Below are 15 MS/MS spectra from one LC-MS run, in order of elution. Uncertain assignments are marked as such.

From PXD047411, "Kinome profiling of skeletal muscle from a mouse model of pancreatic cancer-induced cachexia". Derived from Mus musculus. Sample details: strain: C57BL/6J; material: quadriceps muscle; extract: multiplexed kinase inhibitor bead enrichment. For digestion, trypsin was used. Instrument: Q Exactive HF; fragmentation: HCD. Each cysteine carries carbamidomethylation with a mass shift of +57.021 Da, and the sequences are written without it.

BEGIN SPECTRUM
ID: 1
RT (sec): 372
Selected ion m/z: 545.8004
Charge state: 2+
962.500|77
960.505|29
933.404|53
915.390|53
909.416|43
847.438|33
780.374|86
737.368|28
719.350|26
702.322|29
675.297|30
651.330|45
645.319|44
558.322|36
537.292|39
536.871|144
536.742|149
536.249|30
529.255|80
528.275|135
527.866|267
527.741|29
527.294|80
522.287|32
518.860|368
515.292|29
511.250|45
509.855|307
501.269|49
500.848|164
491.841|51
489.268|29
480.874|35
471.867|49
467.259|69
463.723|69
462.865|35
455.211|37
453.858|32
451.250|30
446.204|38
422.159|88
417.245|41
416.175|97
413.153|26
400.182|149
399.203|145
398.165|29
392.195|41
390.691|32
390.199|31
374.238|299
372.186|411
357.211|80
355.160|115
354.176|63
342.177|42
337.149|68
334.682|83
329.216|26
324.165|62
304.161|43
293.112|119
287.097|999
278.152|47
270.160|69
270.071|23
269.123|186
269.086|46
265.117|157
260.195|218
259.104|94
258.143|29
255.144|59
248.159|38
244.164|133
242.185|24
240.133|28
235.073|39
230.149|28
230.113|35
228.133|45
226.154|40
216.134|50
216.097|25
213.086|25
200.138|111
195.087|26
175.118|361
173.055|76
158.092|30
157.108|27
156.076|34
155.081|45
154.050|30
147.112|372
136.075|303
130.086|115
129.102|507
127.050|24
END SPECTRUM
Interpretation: KSNNFQKPK
Probability correct: 0.45
Not ruled out: something unlisted, 0.55
Measured neutral mass: 1089.586 Da
Annotation: 147.112 y1, 244.164 y2, 962.500 y8, 216.134 b2, 719.350 b6, 847.438 b7, 129.102 y1-H2O, 130.086 y1-NH3, 226.154 y2-H2O, 702.322 b6-NH3, 537.292 parent-NH3++

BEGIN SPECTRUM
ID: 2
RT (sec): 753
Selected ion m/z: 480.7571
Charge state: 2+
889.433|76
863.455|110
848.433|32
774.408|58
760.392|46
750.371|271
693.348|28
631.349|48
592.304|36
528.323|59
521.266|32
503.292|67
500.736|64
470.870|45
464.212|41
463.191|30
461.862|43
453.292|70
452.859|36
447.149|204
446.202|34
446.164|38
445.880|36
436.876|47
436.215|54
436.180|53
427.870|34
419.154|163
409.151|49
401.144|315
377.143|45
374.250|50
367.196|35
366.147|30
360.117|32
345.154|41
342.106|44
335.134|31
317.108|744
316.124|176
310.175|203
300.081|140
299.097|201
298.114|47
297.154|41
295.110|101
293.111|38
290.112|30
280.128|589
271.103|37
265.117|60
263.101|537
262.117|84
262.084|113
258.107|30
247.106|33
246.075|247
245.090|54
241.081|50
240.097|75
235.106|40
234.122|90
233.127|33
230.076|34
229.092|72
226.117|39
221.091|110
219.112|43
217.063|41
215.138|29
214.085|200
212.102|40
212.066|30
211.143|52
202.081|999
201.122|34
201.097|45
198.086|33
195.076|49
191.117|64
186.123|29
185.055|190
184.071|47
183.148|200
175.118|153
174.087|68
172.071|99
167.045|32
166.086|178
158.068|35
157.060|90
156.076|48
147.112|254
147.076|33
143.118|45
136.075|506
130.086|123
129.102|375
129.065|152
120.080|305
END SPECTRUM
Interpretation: PLGTASSTAR
Probability correct: 0.80
Not ruled out: something unlisted, 0.20
Measured neutral mass: 959.500 Da
Annotation: 175.118 y1, 521.266 y5, 592.304 y6, 693.348 y7, 750.371 y8, 863.455 y9, 211.143 b2, 183.148 a2

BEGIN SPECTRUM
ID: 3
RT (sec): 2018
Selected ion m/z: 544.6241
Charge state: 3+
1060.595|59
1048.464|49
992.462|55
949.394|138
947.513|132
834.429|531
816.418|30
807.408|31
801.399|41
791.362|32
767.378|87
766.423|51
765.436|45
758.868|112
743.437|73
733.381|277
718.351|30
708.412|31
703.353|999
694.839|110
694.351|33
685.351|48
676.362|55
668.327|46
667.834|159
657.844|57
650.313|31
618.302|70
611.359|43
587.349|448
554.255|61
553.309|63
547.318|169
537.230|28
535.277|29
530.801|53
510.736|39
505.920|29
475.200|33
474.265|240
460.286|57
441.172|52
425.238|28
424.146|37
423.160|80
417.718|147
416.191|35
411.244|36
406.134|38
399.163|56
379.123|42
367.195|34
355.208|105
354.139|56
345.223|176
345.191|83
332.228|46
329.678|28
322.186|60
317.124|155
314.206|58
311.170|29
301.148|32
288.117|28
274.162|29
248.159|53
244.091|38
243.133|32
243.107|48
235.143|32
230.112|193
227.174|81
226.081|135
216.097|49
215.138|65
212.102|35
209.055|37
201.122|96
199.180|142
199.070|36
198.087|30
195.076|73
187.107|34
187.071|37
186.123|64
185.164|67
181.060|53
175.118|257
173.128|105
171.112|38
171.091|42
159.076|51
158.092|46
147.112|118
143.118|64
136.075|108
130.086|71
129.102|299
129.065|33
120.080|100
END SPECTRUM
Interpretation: QTISEKEVELEGIR with an M+1 precursor
Probability correct: 0.75
Not ruled out: something unlisted, 0.25
Measured neutral mass: 1630.850 Da (M+1 peak)
Annotation: 175.118 y1, 345.223 y3, 474.265 y4, 587.349 y5, 230.112 b2, 158.092 y1-NH3, 212.102 b2-H2O

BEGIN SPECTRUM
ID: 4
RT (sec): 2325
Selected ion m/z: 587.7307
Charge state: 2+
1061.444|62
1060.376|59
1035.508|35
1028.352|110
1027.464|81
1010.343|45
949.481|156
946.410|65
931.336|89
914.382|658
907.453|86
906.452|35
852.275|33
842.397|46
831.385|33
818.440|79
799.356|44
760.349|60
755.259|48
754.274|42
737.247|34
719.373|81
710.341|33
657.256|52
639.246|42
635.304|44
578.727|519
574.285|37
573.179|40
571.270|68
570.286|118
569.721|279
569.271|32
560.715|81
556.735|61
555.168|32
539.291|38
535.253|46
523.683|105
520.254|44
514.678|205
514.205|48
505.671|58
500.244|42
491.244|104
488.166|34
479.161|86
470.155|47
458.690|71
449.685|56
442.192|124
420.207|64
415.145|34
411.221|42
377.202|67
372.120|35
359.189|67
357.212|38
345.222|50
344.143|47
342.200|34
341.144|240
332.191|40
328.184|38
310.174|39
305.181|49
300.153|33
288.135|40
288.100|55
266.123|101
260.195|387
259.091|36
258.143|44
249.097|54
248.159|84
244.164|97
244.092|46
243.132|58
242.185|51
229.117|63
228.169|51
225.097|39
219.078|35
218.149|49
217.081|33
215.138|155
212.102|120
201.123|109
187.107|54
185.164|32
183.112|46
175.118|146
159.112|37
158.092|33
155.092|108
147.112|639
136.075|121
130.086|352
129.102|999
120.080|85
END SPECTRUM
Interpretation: EEMVLDDSAK, carrying a calcium ion in place of two protons (+37.947 Da) at an undetermined site
Probability correct: 0.90
Measured neutral mass: 1173.447 Da
Annotation: 147.112 y1, 218.149 y2, 305.181 y3, 420.207 y4, 573.179 y5, 458.690 y8++, 259.091 b2, 755.259 b6, 1028.352 b9, 129.102 y1-H2O, 130.086 y1-NH3, 201.123 y2-NH3, 555.168 y5-H2O, 449.685 y8-H2O++, 514.205 y9-H2O++, 372.120 b3-H2O, 737.247 b6-H2O, 852.275 b7-H2O, 1010.343 b9-H2O, 578.727 parent-H2O++

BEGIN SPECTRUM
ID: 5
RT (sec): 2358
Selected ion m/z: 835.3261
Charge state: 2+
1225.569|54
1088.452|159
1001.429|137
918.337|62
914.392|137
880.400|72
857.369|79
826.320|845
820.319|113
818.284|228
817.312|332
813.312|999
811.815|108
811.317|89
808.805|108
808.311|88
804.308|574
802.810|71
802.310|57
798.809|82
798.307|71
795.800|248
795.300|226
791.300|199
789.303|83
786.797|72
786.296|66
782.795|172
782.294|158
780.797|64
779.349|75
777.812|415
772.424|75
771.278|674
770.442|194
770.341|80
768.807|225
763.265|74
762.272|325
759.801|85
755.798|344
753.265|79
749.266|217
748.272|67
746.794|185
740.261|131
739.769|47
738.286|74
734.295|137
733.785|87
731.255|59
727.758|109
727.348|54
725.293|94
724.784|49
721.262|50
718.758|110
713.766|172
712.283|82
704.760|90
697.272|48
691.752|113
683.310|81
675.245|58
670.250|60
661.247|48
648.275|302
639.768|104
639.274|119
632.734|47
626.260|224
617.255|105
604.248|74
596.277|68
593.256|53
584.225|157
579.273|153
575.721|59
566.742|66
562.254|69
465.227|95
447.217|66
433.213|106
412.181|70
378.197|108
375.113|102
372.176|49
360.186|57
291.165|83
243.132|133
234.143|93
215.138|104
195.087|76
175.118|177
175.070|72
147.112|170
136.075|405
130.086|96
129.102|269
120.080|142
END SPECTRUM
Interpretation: DSGDYTITAENSSGSK, carrying a calcium ion in place of two protons (+37.947 Da) at an undetermined site
Probability correct: 0.90
Measured neutral mass: 1668.638 Da
Annotation: 147.112 y1, 234.143 y2, 291.165 y3, 378.197 y4, 465.227 y5, 579.273 y6, 918.337 y9, 566.742 y11++, 648.275 y12++, 734.295 y14++, 777.812 y15++, 375.113 b4, 129.102 y1-H2O, 130.086 y1-NH3, 360.186 y4-H2O, 447.217 y5-H2O, 697.272 y13-NH3++, 725.293 y14-H2O++, 768.807 y15-H2O++, 175.070 a2, 826.320 parent-H2O++, 136.075 imm Y

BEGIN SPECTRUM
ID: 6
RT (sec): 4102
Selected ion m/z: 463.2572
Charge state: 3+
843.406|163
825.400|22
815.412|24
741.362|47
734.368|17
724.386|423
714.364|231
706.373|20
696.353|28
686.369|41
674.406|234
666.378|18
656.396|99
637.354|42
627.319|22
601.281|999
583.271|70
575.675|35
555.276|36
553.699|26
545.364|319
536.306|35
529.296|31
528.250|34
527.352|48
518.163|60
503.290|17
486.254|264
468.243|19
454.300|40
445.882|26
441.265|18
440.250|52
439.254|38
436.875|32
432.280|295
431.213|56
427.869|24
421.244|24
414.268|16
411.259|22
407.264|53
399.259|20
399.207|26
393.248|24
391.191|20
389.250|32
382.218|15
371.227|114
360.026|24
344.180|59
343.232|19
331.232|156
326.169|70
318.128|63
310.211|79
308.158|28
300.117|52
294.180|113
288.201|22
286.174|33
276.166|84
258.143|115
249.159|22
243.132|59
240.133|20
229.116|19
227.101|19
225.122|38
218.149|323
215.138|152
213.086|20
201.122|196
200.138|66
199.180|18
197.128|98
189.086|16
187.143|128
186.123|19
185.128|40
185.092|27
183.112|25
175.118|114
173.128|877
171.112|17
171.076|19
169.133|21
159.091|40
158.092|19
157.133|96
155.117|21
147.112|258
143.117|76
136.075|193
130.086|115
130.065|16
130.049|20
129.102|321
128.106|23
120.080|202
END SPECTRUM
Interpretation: unassigned
Measured neutral mass: 1386.750 Da

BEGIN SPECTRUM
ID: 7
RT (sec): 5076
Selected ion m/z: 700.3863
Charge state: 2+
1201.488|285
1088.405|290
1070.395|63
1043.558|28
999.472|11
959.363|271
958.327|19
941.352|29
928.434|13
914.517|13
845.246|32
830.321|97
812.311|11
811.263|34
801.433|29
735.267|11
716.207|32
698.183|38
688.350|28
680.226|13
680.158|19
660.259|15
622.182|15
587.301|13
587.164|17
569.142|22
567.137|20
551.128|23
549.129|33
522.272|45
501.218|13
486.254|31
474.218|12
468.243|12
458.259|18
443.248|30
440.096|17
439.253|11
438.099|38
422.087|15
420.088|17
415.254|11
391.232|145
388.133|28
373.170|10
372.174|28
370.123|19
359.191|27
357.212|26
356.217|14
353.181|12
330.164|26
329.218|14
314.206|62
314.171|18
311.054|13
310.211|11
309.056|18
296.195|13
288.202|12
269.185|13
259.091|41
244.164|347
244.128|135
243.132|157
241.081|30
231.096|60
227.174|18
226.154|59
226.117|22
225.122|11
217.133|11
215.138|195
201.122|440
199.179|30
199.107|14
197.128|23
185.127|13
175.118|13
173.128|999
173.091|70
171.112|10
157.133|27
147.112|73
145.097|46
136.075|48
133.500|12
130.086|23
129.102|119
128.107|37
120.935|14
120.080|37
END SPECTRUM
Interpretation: TAAIEIITLDKPD
Probability correct: 0.90
Modifications: none; Calculated mass: 1398.7606 Da; Share of listed intensity explained: 11%; Cleavages seen: 10 of 12; Measured neutral mass: 1398.758 Da
Annotation: 231.096 y2, 359.191 y3, 474.218 y4, 587.301 y5, 688.350 y6, 801.433 y7, 914.517 y8, 1043.558 y9, 173.091 b2, 244.128 b3, 357.212 b4, 486.254 b5, 226.117 b3-H2O, 468.243 b5-H2O, 145.097 a2, 329.218 a4, 458.259 a5

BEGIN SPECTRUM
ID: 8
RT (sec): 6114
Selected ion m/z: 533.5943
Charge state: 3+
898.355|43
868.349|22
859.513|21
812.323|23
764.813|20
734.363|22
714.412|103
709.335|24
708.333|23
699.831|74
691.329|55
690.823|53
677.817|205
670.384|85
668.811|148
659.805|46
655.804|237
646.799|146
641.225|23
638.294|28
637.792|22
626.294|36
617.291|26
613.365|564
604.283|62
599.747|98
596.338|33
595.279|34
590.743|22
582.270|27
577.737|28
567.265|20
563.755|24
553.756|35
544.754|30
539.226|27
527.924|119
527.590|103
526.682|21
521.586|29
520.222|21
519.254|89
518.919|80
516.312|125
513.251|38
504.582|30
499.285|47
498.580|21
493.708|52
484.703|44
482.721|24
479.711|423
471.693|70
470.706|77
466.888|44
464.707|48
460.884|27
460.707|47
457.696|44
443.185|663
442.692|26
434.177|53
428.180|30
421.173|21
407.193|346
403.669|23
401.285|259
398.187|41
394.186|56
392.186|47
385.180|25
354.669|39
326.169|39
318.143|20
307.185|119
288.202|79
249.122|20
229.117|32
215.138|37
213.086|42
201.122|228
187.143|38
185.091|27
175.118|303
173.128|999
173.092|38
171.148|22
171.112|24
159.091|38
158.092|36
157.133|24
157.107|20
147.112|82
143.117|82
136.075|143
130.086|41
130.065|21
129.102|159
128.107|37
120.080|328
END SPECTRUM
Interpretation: SIFTSVPDTPDLLR plus a calcium ion in place of two protons (+37.947 Da), site not determined
Probability correct: 0.90
Measured neutral mass: 1597.761 Da
Annotation: 175.118 y1, 288.202 y2, 401.285 y3, 516.312 y4, 613.365 y5, 307.185 y5++, 714.412 y6, 482.721 y8++, 626.294 y11++, 699.831 y12++, 466.888 y12+++, 504.582 y13+++, 201.122 b2, 157.107 y1-H2O, 158.092 y1-NH3, 499.285 y4-NH3, 596.338 y5-NH3, 617.291 y11-H2O++, 690.823 y12-H2O++, 173.128 a2, 527.590 parent-H2O+++, 185.091 int(PD-CO), 213.086 int(PD), 229.117 int(DL), 249.122 int(FT), 326.169 int(PDL), 120.080 imm F, 527.924 parent-H2O+++ M+1, 691.329 y12-H2O++ M+1

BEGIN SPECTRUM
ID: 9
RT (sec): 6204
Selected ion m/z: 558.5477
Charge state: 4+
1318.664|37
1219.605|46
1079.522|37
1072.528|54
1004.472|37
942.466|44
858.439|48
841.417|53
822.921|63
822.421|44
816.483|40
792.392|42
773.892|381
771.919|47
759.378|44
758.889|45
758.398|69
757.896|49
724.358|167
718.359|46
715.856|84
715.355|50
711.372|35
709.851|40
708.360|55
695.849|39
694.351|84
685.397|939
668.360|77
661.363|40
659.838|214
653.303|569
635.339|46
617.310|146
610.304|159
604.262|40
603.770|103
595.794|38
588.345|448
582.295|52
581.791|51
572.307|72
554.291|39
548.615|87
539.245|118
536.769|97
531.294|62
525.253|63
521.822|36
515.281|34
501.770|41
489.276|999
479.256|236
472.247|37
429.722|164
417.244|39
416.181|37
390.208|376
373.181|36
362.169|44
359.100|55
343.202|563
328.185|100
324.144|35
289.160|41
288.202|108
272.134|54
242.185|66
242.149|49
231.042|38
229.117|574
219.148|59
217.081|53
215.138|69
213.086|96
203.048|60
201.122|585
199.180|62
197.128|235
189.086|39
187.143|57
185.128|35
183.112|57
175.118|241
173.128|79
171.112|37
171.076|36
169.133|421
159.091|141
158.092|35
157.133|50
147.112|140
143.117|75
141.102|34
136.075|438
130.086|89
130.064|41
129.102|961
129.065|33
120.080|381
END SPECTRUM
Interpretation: VEVFDVPGPVLDLKPVVTNR with a calcium ion in place of two protons (+37.947 Da); the site is not settled
Probability correct: 0.40
Not ruled out: something unlisted, 0.60
Measured neutral mass: 2230.162 Da
Annotation: 175.118 y1, 289.160 y2, 390.208 y3, 489.276 y4, 588.345 y5, 685.397 y6, 343.202 y6++, 635.339 y17+++, 668.360 y18+++, 711.372 y19+++, 229.117 b2, 328.185 b3, 773.892 b14++, 822.421 b15++, 158.092 y1-NH3, 272.134 y2-NH3, 373.181 y3-NH3, 472.247 y4-NH3, 201.122 a2, 554.291 parent-NH3++++, 169.133 int(VP-CO), 197.128 int(VP), 242.185 int(LK), 120.080 imm F, 822.921 b15++ M+1

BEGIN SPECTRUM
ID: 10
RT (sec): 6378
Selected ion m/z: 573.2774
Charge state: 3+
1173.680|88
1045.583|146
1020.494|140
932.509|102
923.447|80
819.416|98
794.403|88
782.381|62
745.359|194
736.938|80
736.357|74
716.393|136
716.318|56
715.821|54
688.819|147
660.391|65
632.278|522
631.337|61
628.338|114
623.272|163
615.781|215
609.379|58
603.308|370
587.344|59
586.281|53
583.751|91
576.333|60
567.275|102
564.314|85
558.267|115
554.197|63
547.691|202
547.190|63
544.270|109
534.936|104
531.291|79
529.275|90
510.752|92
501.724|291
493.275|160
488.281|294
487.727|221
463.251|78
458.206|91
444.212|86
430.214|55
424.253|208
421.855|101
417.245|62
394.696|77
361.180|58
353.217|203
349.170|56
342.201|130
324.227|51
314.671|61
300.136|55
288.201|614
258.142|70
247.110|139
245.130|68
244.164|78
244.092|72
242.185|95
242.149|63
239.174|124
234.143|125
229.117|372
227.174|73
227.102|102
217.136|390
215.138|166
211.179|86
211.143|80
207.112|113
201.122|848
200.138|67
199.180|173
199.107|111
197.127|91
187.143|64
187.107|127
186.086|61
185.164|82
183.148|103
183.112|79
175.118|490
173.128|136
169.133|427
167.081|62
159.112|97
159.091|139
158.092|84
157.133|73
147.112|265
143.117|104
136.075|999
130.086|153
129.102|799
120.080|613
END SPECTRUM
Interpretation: DILIPPEGELDAELR with a calcium ion in place of two protons (+37.947 Da) (unlocalised)
Probability correct: 0.90
Measured neutral mass: 1716.810 Da
Annotation: 175.118 y1, 288.201 y2, 417.245 y3, 488.281 y4, 603.308 y5, 716.393 y6, 583.751 y10++, 632.278 y11++, 688.819 y12++, 745.359 y13++, 534.936 y14+++, 229.117 b2, 342.201 b3, 158.092 y1-NH3, 586.281 y5-NH3, 623.272 y11-H2O++, 736.357 y13-H2O++, 201.122 a2, 567.275 parent-H2O+++, 324.227 int(LIP)

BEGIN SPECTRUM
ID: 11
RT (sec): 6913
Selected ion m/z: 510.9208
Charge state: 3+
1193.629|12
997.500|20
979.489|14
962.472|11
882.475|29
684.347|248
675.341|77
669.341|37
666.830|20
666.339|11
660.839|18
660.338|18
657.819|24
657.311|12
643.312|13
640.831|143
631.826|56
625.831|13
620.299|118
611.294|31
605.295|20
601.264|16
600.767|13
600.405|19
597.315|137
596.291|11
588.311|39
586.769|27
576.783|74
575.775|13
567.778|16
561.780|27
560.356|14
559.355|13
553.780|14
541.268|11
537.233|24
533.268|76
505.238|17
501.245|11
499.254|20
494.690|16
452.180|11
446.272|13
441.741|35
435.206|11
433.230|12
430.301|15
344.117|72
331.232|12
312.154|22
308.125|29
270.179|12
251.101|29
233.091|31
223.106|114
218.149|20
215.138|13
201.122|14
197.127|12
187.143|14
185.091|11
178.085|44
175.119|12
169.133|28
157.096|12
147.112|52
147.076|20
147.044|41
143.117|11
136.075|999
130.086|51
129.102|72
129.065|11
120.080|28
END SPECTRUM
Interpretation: none found
Measured neutral mass: 1529.741 Da

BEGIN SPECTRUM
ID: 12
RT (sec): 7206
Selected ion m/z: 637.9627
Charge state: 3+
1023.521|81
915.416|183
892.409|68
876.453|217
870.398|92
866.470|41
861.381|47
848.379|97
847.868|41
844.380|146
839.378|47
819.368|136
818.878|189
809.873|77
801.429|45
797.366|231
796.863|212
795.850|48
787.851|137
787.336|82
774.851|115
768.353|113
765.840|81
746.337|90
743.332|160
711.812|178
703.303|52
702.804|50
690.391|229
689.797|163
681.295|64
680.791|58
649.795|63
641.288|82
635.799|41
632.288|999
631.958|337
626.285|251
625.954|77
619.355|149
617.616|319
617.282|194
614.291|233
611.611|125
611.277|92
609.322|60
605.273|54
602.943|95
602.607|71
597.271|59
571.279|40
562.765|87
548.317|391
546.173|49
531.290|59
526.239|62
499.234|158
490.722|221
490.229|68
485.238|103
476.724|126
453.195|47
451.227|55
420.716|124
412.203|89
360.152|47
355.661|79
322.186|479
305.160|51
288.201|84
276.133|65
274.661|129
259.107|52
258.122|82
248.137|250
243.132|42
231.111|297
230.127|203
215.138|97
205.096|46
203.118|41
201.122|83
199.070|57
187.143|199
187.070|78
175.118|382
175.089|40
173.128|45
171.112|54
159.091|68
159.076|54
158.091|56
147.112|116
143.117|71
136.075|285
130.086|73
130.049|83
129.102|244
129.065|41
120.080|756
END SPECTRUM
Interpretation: QFTIGGLLEATEYEFR and a calcium ion in place of two protons (+37.947 Da), position not fixed by the fragments
Probability correct: 0.90
Measured neutral mass: 1910.866 Da
Annotation: 175.118 y1, 322.186 y2, 451.227 y3, 614.291 y4, 743.332 y5, 844.380 y6, 915.416 y7, 711.812 y12++, 768.353 y13++, 818.878 y14++, 892.409 y15++, 276.133 b2, 158.091 y1-NH3, 305.160 y2-NH3, 702.804 y12-H2O++, 703.303 y12-NH3++, 809.873 y14-H2O++, 258.122 b2-H2O, 259.107 b2-NH3, 360.152 b3-NH3, 248.137 a2, 631.958 parent-H2O+++, 632.288 parent-NH3+++, 143.117 int(IG-CO), 171.112 int(IG), 187.143 int(TI-CO), 215.138 int(TI), 120.080 imm F, 136.075 imm Y

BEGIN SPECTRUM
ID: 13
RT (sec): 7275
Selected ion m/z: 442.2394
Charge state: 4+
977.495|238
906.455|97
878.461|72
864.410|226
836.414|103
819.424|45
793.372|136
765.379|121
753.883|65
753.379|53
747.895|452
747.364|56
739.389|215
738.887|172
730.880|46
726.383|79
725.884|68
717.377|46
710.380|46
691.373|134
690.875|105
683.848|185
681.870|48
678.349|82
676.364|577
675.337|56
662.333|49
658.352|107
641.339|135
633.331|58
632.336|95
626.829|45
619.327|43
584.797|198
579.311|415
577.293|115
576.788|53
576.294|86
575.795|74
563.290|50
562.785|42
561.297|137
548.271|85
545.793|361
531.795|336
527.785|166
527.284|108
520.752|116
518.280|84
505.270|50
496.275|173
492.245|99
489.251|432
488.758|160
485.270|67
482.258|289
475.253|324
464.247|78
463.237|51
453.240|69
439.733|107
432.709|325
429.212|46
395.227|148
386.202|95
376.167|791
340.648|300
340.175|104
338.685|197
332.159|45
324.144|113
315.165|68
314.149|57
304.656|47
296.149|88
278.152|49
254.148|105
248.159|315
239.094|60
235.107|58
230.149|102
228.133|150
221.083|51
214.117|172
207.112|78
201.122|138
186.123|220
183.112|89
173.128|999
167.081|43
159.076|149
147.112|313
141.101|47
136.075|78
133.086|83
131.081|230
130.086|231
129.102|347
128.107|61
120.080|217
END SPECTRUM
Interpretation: ASINVLDLIIPPSFTK and a calcium ion in place of two protons (+37.947 Da), position not fixed by the fragments
Probability correct: 0.90
Measured neutral mass: 1764.928 Da
Annotation: 147.112 y1, 248.159 y2, 395.227 y3, 482.258 y4, 579.311 y5, 676.364 y6, 338.685 y6++, 584.797 y10++, 641.339 y11++, 690.875 y12++, 747.895 y13++, 159.076 b2, 386.202 b4, 485.270 b5, 864.410 b8, 977.495 b9, 129.102 y1-H2O, 130.086 y1-NH3, 230.149 y2-H2O, 464.247 y4-H2O, 561.297 y5-H2O, 658.352 y6-H2O, 575.795 y10-H2O++, 632.336 y11-H2O++, 681.870 y12-H2O++, 738.887 y13-H2O++, 254.148 b3-H2O, 131.081 a2, 836.414 a8, 314.149 int(PSF-H2O), 315.165 int(SIN), 332.159 int(PSF), 429.212 int(PPSF), 120.080 imm F, 576.294 y10-H2O++ M+1, 691.373 y12++ M+1, 739.389 y13-H2O++ M+1

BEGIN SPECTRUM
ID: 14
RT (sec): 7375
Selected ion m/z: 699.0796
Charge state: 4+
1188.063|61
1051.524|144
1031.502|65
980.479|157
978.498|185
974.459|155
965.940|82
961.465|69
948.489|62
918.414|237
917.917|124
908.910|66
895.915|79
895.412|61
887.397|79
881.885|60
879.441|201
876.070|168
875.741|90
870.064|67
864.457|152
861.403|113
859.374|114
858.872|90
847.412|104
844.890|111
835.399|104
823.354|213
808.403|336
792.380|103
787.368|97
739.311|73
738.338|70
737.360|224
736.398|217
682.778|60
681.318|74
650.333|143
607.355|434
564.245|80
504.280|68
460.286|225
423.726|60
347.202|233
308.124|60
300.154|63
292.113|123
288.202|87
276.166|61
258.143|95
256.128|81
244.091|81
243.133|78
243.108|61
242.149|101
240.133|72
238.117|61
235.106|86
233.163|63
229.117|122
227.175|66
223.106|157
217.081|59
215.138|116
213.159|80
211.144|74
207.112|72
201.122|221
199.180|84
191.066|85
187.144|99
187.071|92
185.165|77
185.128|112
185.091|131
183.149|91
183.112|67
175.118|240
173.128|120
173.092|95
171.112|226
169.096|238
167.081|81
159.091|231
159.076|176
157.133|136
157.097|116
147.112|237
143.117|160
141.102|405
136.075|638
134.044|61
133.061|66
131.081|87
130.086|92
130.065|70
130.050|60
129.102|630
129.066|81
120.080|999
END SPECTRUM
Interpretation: APSYGAGELLDFSLADAVNQEFLATR, carrying a calcium ion in place of two protons (+37.947 Da) at an undetermined site
Probability correct: 0.90
Measured neutral mass: 2792.289 Da
Annotation: 175.118 y1, 276.166 y2, 347.202 y3, 460.286 y4, 607.355 y5, 736.398 y6, 864.457 y7, 978.498 y8, 917.917 y16++, 974.459 y17++, 1188.063 y22++, 681.318 y25++++, 169.096 b2, 256.128 b3, 423.726 y7-H2O++, 961.465 y8-NH3, 908.910 y16-H2O++, 965.940 y17-NH3++, 238.117 b3-H2O, 141.102 a2, 300.154 int(GEL), 308.124 int(SYG), 120.080 imm F, 136.075 imm Y, 918.414 y16++ M+1

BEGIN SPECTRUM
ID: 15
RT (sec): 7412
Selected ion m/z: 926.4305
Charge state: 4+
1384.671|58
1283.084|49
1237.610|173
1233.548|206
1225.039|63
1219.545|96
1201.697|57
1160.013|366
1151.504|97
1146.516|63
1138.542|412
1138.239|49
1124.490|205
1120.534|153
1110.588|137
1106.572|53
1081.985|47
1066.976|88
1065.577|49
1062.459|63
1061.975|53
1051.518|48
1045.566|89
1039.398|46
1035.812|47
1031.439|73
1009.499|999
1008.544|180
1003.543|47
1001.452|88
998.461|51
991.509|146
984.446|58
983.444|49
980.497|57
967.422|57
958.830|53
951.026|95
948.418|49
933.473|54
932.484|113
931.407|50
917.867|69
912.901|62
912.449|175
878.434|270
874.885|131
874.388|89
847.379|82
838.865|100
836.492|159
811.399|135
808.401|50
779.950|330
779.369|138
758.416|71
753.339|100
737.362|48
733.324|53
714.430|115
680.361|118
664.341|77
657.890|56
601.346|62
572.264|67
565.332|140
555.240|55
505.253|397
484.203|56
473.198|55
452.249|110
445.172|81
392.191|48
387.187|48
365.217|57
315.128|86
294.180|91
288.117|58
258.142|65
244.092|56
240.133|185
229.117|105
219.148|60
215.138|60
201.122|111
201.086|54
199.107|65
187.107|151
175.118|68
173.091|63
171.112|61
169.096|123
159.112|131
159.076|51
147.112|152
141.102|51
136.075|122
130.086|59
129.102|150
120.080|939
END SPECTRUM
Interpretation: VSAENAAGVSDPSEILGP(+15.99)LTADDAFVEPTMDLSAFK + a sodium ion in place of a proton (+21.982 Da) (site open)
Probability correct: 0.25
Not ruled out: VSAENAAGVSDP(+15.99)SEILGPLTADDAFVEPTMDLSAFK + a sodium ion in place of a proton (+21.982 Da) (site open), 0.15; something unlisted, 0.60
The fragments leave the site open.
Measured neutral mass: 3701.693 Da
Annotation for the first candidate: 147.112 y1, 294.180 y2, 365.217 y3, 452.249 y4, 565.332 y5, 680.361 y6, 811.399 y7, 912.449 y8, 1009.499 y9, 505.253 y9++, 1138.542 y10, 1237.610 y11, 1384.671 y12, 187.107 b2, 258.142 b3, 387.187 b4, 572.264 b6, 1001.452 b11, 129.102 y1-H2O, 130.086 y1-NH3, 1120.534 y10-H2O, 931.407 y17-H2O++, 169.096 b2-H2O, 240.133 b3-H2O, 484.203 b5-NH3, 555.240 b6-NH3, 983.444 b11-H2O, 159.112 a2, 159.076 int(SA), 171.112 int(LG), 173.091 int(TA), 199.107 int(PT), 201.086 int(AE), 201.122 int(LS), 215.138 int(LT), 229.117 int(VE), 244.092 int(EN), 288.117 int(SAE), 315.128 int(AEN), 445.172 int(PTMD), 120.080 imm F, 984.446 b11-H2O M+1